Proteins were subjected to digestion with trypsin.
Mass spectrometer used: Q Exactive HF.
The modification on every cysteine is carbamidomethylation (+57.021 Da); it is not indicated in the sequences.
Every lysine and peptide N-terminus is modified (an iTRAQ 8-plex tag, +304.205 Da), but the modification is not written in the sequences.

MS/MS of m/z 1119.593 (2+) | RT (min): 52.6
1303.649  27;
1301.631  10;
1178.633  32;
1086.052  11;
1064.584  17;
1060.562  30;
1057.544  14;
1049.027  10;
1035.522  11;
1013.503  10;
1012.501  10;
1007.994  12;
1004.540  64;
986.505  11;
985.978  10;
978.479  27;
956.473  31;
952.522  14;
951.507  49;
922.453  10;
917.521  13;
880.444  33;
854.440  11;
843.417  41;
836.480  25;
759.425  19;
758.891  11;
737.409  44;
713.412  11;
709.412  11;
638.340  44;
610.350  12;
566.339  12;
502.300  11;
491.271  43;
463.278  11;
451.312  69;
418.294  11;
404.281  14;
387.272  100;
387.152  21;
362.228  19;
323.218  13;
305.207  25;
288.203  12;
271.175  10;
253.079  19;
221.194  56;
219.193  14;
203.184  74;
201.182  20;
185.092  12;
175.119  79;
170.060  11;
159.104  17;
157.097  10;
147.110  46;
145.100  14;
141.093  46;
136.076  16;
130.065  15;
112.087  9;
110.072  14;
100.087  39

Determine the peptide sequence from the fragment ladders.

The 2+ precursor ion, m/z 1119.593, has neutral mass 2237.171 Da.

y-ion ladder, read starting at the C-terminus, from H2O plus a proton (19.018):
y1 451.312: +432.294 = K(+304.21)
y2 566.339: +115.027 = D
y3 713.412: +147.073 = F
y 1060.562: +347.150 = residues not identified by this step
Gap between the last y ion and the whole peptide (MH+): 1177.62 = residues not identified by this step

b ions read from the N-terminal end; the starting point is a proton (1.007):
b1 362.228: +361.221 = G with the terminal +304.21
b2 491.271: +129.043 = E
b3 638.340: +147.069 = F
b4 737.409: +99.069 = V
b5 836.480: +99.071 = V
b6 951.507: +115.027 = D
b7 1064.584: +113.077 = L/I
b8 1178.633: +114.049 = N

Reading, N- to C-terminus: GEFVVDLN<gap 347.150>FDK (unresolved stretches are given as masses). Each L may be isoleucine.

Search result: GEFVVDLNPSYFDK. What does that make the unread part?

Gap 347.150 -> PSY (347.148)
The peptide's calculated mass is 2237.183 Da.

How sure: confident
Fragment matches: 136.076 is immonium Y | 362.228 is b1 | 451.312 is y1 | 463.278 is a2 | 491.271 is b2 | 566.339 is y2 | 610.350 is a3 | 638.340 is b3 | 709.412 is a4 | 713.412 is y3 | 737.409 is b4 | 836.480 is b5 | 951.507 is b6 | 1060.562 is y6 | 1064.584 is b7 | 1178.633 is b8